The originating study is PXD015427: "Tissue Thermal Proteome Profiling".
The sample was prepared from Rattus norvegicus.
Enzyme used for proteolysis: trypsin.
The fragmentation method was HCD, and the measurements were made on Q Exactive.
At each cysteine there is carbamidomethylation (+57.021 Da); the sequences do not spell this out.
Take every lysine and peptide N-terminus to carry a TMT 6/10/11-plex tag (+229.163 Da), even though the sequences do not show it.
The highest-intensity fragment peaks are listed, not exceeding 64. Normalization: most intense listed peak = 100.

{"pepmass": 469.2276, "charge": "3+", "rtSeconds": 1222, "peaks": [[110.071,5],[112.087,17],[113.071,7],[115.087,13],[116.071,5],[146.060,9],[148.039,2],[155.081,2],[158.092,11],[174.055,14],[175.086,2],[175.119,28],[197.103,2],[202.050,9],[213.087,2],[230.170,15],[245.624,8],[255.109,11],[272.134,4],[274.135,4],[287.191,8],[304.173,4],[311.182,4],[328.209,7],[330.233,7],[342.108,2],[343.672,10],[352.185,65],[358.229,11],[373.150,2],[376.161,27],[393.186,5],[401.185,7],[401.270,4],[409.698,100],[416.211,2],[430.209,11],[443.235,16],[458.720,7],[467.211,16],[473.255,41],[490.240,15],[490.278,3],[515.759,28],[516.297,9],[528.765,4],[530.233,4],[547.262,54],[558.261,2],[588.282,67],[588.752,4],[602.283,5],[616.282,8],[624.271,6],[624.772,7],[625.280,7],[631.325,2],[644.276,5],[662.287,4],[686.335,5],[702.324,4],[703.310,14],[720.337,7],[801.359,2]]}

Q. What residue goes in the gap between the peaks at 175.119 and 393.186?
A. gap=218.067; residue=tryptophan (W) with dioxidation; residue mass=218.069

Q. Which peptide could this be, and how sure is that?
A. GADDDRGPW[+31.9898]R, probability 0.90

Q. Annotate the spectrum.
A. 175.119 = y1; 393.186 = y2; 490.240 = y3; 245.624 = y3++; 547.262 = y4; 274.135 = y4++; 352.185 = y5++; 409.698 = y6++; 467.211 = y7++; 287.191 = b1; 358.229 = b2; 473.255 = b3; 588.282 = b4; 703.310 = b5; 430.209 = b6++; 458.720 = b7++; 616.282 = b9++; 158.092 = y1-NH3; 376.161 = y2-NH3; 530.233 = y4-NH3; 686.335 = y5-NH3; 343.672 = y5-NH3++; 801.359 = y6-NH3; 401.185 = y6-NH3++; 330.233 = a2; 155.081 = int. GP; 272.134 = int. DR; 311.182 = int. RGP; 373.150 = int. GPW[+31.9898]; 112.087 = R-NH3 immonium; 230.170 = cleaved tag

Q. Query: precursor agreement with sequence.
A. Referenced to the computed m/z of 469.2268, the error is +1.8 ppm.

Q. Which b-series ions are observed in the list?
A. b1, b2, b3, b4, b5, b6, b7 and b9.

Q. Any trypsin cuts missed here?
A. Cleavage was missed after R6, for a total of 1.

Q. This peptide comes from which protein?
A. Eukaryotic translation initiation factor 3 subunit A (Eif3a, Q1JU68), residues 1112 to 1121.